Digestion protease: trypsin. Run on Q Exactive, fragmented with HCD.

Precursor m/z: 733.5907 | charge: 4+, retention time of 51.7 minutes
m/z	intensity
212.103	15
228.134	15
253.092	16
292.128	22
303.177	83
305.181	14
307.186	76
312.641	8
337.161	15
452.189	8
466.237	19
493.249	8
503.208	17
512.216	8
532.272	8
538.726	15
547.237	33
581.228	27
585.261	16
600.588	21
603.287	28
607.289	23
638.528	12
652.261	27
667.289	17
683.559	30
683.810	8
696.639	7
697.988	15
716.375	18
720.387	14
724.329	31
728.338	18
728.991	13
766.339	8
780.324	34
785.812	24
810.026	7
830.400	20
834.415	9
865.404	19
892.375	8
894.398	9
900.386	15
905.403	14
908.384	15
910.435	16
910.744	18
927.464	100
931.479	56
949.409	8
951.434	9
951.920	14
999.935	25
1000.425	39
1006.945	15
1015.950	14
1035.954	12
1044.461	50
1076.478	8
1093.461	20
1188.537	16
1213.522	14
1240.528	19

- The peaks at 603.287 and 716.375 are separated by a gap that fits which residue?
  A difference of 113.088 is observed; it matches leucine or isoleucine (L/I), residue mass 113.084.

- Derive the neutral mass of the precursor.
  First m/z − 1.00728, then × 4: 2930.334 Da.

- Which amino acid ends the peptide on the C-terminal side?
  Arginine, symbol R.

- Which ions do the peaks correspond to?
  - y2, 303.177
- y5, 603.287
- y6, 716.375
- y7, 830.400
- y8, 927.464
- y10, 1188.537
- b3, 337.161
- b4, 452.189
- b5, 581.228
- b6, 652.261
- b7, 780.324
- b8, 908.384
- b10, 1093.461
- b10++, 547.237
- b11, 1240.528
- b13++, 766.339
- y8-NH3, 910.435
- b9-NH3++, 503.208
- b10-NH3++, 538.726
- b21-NH3++, 1213.522

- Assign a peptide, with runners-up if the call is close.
  AQHDEAQQNAFYQVLNM(ox)PNLNADQR
Conf.: high, 99%

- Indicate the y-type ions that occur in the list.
  y2, y5, y6, y7, y8 and y10.

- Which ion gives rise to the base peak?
  The peak at m/z 927.464 belongs to y8, i.e. the last 8 residues (PNLNADQR), charge 1+.

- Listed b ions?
  b3, b4, b5, b6, b7, b8, b10, b11 and b13.

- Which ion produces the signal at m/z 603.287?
  m/z 603.287: y5, the last 5 residues (NADQR), charge 1+.